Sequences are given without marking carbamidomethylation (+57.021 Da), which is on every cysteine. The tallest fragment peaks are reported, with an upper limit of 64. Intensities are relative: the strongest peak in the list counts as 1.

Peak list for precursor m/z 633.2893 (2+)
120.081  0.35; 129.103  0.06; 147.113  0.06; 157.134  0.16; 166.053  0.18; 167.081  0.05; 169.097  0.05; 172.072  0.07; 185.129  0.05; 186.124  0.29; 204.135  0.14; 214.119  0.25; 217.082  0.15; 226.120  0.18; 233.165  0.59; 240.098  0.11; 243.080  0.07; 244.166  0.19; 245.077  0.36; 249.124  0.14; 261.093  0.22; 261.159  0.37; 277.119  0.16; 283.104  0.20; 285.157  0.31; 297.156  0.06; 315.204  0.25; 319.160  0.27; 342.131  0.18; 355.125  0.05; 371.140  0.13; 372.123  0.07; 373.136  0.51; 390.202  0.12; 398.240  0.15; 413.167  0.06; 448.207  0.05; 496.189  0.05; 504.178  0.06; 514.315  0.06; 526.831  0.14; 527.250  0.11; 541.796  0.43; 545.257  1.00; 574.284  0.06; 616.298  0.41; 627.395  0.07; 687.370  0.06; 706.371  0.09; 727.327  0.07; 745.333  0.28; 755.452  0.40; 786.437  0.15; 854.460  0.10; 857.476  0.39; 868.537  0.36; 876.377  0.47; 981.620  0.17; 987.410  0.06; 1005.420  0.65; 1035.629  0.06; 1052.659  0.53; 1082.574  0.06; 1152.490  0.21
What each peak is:
- y1, 147.11
- y2, 204.14
- y3, 319.16
- y4, 448.21
- y5, 545.26
- y6, 616.30
- y7, 745.33
- y8, 876.38
- y9, 1005.42
- y10, 1152.49
- b2, 261.16
- b3, 390.20
- y1-H2O, 129.10
- y2-H2O, 186.12
- y5-H2O, 527.25
- y7-H2O, 727.33
- y9-H2O, 987.41
- a2, 233.17
- PED internal, 342.13
- APED internal, 413.17
- Imm-F, 120.08
Peptide candidates:
1. IFEMEAPEDGK (prob. 99%)
Mods: none
Molecular formula: C55H84N12O20S
Calculated mass: 1264.5646 Da
Precursor mass error: -0.4 ppm
Explained intensity: 44%
Bonds covered: 10 of 10
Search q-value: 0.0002
Organism: Trichoplusia ni
Observed mass: 1264.564 Da

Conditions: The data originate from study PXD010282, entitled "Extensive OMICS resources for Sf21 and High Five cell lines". The study covers Spodoptera frugiperda and Trichoplusia ni. The digestion used trypsin. Charge deconvolution was applied to those fragments whose charge was readable.